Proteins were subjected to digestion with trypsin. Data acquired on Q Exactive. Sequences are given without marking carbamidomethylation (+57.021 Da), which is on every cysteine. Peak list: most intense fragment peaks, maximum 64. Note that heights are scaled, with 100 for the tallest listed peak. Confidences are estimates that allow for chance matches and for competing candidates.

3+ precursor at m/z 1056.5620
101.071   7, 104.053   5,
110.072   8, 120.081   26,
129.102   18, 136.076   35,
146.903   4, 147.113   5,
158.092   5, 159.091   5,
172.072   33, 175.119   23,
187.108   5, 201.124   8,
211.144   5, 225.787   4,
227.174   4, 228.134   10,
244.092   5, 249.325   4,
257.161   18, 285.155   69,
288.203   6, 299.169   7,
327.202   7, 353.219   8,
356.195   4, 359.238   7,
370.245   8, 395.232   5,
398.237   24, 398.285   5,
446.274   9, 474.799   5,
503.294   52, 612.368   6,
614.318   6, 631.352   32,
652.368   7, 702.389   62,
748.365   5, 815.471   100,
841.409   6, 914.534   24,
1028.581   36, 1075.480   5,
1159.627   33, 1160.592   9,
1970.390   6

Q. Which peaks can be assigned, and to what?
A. 815.471 -> y8, 285.155 -> b3, 702.389 -> y7, 503.294 -> y5, 1028.581 -> y10, 172.072 -> b2, 1159.627 -> y11, 631.352 -> y6, 914.534 -> y9, 398.237 -> b4, 175.119 -> y1, 257.161 -> a3, 228.134 -> internal-NI, 446.274 -> y4, 370.245 -> a4, 359.238 -> y3, 299.169 -> internal-GLQ, 652.368 -> b7-NH3, 327.202 -> internal-NVL, 101.071 -> imm(Q), 612.368 -> b6, 288.203 -> y2, 614.318 -> y6-NH3, 158.092 -> y1-NH3, 104.053 -> imm(M), 187.108 -> internal-SV, 356.195 -> internal-QQV, 227.174 -> internal-II

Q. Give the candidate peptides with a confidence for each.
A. GNIILTGLQQVEVNSVDDLMNVLAQGSALR
Certainty: 0.99